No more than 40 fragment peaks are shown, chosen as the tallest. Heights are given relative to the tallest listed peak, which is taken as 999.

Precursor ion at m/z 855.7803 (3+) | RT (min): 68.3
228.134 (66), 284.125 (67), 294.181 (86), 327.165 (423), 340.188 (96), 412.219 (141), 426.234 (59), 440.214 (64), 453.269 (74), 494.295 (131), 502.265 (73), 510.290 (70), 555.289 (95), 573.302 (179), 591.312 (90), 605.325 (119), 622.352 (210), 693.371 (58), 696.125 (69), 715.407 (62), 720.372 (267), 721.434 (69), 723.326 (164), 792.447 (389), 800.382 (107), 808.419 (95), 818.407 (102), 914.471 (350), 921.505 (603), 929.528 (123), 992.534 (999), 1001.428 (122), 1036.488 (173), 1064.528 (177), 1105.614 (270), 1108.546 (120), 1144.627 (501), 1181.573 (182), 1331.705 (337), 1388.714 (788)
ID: AFSATLFPGDGIGPEIAEAVQSIFK, 0.99
Calculated mass: 2564.3163 Da
Mass error: +1.1 ppm
Intensity explained: 61%
Cleavages seen: 12 of 24
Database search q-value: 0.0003
Protein: Isopropylmalate dehydrogenase-like domain-containing protein (PPAR00522_LOCUS17778, A0A7S0VFD1)
Residues: 28-52
What each peak is:
228.134 66 internal-VQ
284.125 67 none
294.181 86 y(2)
327.165 423 none
340.188 96 none
412.219 141 none
426.234 59 none
440.214 64 internal-PGDGI
453.269 74 none
494.295 131 y(4)
502.265 73 none
510.290 70 none
555.289 95 none
573.302 179 b(6)-H2O
591.312 90 b(6)
605.325 119 y(5)-NH3
622.352 210 y(5)
693.371 58 none
696.125 69 none
715.407 62 none
720.372 267 b(7)-H2O
721.434 69 y(6)
723.326 164 none
792.447 389 y(7)
800.382 107 none
808.419 95 none
818.407 102 none
914.471 350 y(18)(2+)
921.505 603 y(8)
929.528 123 none
992.534 999 y(9)
1001.428 122 none
1036.488 173 none
1064.528 177 none
1105.614 270 y(10)
1108.546 120 none
1144.627 501 none
1181.573 182 none
1331.705 337 y(12)
1388.714 788 y(13)

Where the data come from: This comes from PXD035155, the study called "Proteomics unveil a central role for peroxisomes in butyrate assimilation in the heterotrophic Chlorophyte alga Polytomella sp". In terms of species, the sample is from Polytomella sp. SAG 198.80. Conditions of this sample: strain: SAG 198.80; material: cells; medium: HBP medium with butyrate (1 gC/L); time: exponential growth phase. Proteolysis: trypsin. Note that the instrument was Q Exactive HF.